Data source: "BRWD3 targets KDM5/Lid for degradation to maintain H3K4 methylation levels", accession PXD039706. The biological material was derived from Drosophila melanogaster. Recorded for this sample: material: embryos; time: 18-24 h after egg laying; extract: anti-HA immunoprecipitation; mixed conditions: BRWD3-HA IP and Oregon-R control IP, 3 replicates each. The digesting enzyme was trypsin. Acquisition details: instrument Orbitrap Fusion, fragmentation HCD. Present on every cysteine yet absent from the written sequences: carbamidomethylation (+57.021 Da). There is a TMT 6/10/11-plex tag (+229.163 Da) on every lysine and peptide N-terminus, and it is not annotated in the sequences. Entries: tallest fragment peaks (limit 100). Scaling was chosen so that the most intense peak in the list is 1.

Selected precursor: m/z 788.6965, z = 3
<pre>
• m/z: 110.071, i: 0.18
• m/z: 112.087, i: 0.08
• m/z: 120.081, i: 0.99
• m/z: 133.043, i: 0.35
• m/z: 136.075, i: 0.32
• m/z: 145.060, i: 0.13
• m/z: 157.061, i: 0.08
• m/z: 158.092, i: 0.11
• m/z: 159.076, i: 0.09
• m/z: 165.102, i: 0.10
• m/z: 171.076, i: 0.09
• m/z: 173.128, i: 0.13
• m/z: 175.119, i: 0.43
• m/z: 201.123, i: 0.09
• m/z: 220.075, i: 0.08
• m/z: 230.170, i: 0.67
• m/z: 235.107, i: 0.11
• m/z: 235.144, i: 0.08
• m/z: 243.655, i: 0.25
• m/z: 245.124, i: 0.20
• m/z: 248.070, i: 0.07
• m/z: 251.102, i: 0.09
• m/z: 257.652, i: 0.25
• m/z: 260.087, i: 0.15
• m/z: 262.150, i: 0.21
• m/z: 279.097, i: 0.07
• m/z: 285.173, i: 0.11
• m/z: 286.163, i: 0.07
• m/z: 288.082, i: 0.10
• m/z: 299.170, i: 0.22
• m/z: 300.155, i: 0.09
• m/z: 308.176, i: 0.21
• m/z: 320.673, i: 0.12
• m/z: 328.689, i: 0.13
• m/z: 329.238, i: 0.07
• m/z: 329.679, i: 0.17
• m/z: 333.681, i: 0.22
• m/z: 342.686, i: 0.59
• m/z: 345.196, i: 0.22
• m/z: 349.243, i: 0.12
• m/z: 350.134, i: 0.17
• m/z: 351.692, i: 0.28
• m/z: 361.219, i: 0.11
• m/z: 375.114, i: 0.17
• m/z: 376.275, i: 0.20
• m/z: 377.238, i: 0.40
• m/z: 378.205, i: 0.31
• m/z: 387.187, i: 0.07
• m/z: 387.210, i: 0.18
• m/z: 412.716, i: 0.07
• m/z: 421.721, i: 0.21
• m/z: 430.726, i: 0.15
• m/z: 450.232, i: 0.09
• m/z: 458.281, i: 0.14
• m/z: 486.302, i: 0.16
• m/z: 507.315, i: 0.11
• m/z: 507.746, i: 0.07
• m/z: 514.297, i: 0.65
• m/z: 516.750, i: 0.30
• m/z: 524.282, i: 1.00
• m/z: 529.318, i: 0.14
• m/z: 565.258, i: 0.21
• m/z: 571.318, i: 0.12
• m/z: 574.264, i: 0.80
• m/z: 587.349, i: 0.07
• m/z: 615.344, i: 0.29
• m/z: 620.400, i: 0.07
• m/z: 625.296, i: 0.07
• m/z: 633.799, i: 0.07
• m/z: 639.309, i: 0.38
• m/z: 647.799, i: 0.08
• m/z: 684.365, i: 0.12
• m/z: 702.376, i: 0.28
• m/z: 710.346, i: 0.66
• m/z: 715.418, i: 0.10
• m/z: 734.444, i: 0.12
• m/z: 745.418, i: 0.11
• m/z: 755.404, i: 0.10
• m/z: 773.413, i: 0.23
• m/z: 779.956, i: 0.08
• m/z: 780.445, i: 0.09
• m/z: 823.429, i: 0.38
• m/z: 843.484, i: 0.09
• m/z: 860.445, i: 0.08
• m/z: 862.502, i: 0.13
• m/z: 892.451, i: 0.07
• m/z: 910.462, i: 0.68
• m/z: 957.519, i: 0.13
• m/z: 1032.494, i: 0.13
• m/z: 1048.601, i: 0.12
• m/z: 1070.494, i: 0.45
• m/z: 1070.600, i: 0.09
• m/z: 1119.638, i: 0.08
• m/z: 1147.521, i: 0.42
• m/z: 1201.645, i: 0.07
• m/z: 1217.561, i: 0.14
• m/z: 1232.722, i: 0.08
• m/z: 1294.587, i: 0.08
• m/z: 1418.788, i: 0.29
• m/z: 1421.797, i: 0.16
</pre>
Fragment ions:
524.282  y4+
120.081  immonium F
574.264  b9++
910.462  y8+
230.170  cleaved tag
710.346  y6+
514.297  b2+
342.686  b4-H2O++
1070.494  y9+
175.119  y1+
1147.521  b9+
377.238  b1+
823.429  y7+
639.309  y5+
133.043  immonium C(cam)
136.075  immonium Y
378.205  b5-H2O++
516.750  b8++
615.344  b3+
351.692  b4++
702.376  b4+
257.652  b2++
773.413  b5+
299.170  b3-H2O++
308.176  b3++
565.258  b9-H2O++
421.721  b6-H2O++
262.150  y2+
245.124  y2-NH3+
387.210  b5++
110.071  immonium H
350.134  ADY internal
375.114  SGDD internal
486.302  a2+
430.726  b6++
260.087  SGD internal
1217.561  y10+
1032.494  b8+
145.060  SG internal
173.128  SL-CO internal
349.243  a1+
684.365  b4-H2O+
745.418  a5+
158.092  y1-NH3+
361.219  y3+
288.082  GDD internal
755.404  b5-H2O+
201.123  SL internal
159.076  SA internal
251.102  DY-CO internal
450.232  b7-H2O++
300.155  LAD internal
1294.587  b10+
860.445  b6+
220.075  CS-CO internal
112.087  immonium R-NH3
647.799  b10++
279.097  DY internal
587.349  a3+
248.070  CS internal
387.187  SLAD internal
507.746  b8-H2O++
892.451  y8-H2O+
Likeliest peptide: FHTSASGDDFCSLADYVSR 99%
Formula: C99[13C]4H151N26[15N]O35S; Explained intensity: 78%; Backbone bonds with an ion: 17 of 18; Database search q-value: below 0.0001; Protein: Heat shock protein 83 (Hsp83, P02828); Position in protein: 450-468; Species: Drosophila melanogaster; Observed mass: 2363.068 Da; Order not fixed by the main ion series: G7-D8